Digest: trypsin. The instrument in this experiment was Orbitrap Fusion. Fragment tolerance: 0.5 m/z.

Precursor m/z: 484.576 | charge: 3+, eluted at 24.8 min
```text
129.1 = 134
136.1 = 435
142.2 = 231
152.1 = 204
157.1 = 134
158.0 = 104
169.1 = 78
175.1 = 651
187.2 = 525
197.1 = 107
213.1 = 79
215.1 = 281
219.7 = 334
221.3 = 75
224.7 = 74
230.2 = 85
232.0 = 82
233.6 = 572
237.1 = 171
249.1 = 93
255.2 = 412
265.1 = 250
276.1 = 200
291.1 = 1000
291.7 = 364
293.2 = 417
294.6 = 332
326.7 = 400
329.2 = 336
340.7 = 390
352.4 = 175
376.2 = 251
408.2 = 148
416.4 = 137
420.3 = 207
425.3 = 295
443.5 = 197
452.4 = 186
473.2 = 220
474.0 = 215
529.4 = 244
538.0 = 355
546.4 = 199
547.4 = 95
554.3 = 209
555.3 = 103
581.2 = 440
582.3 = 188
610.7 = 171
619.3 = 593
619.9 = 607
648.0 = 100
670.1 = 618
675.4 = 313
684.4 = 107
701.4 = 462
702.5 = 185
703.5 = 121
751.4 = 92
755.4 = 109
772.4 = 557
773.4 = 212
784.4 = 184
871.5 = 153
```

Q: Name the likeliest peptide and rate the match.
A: {"RGDHDVAFEHLR": "confident, 99%"}

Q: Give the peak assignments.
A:
291.1 b5^2+ or y7^3+
175.1 y1
619.9 y10^2+
233.6 b4^2+
772.4 y6
701.4 y5
581.2 b5
340.7 b6^2+
329.2 b3
425.3 y3
376.2 b7^2+
773.4 y6 M+1
554.3 y4
582.3 b5 M+1
702.5 y5 M+1
871.5 y7
129.1 a1
157.1 y1-18
755.4 y6-17
197.1 b2-17
555.3 y4 M+1
751.4 b7
213.1 y3^2+
224.7 b4-18^2+

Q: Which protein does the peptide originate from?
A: Tetratricopeptide TPR_2 (MSMEI_3492, I7FER1), residues 450 to 461; number of other genes with the same peptide: 1.

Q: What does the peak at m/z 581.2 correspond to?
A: Ion b5 is the peak at m/z 581.2: the first 5 residues (RGDHD), charge 1+.

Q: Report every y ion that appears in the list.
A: y1, y3, y4, y5, y6, y7 and y10.